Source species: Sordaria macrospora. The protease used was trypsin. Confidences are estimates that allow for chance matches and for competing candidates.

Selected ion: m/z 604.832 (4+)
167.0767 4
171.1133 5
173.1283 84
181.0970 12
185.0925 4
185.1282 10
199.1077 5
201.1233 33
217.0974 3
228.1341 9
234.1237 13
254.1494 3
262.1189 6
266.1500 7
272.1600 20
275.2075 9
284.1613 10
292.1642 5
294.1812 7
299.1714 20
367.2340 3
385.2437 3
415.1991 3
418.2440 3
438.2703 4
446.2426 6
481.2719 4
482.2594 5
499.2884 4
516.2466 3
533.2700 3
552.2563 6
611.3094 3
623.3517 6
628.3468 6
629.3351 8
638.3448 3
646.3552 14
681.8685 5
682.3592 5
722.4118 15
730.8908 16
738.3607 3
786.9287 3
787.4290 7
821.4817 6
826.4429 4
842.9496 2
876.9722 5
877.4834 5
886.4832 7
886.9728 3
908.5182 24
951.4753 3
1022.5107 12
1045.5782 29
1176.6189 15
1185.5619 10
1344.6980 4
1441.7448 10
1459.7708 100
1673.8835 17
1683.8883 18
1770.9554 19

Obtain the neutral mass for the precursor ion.
2415.299 Da, obtained as 4 × (m/z − 1.00728).

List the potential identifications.
SLALNFPTLPSVMHSVVNAYKK
Estimated confidence: 0.99

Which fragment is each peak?
1459.7708 is y13+ | 173.1283 is a2+ | 201.1233 is b2+ | 1045.5782 is y9+ | 908.5182 is y8+ | 272.1600 is b3+ | 299.1714 is internal ALN | 1770.9554 is y16+ | 1176.6189 is y10+ | 722.4118 is y6+ | 646.3552 is b6+ | 234.1237 is internal NF-CO | 181.0970 is internal PT-H2O | 284.1613 is internal PSV | 185.1282 is internal LA | 228.1341 is internal LN | 275.2075 is y2+ | 266.1500 is internal PSV-H2O | 262.1189 is internal NF | 446.2426 is internal ALNF | 623.3517 is y5+ | 821.4817 is y7+ | 628.3468 is b6-H2O+ | 552.2563 is internal PSVMH | 199.1077 is internal PT | 681.8685 is y12++ | 482.2594 is b5-NH3+ | 171.1133 is internal PT-CO | 292.1642 is internal YK | 876.9722 is y16-H2O++ | 185.0925 is internal PS | 826.4429 is b8-H2O+ | 1344.6980 is y12-H2O+ | 481.2719 is b5-H2O+ | 499.2884 is b5+ | 438.2703 is y3+ | 415.1991 is internal PSVM | 385.2437 is b4+ | 638.3448 is y11++ | 254.1494 is b3-H2O+ | 786.9287 is y14++ | 367.2340 is b4-H2O+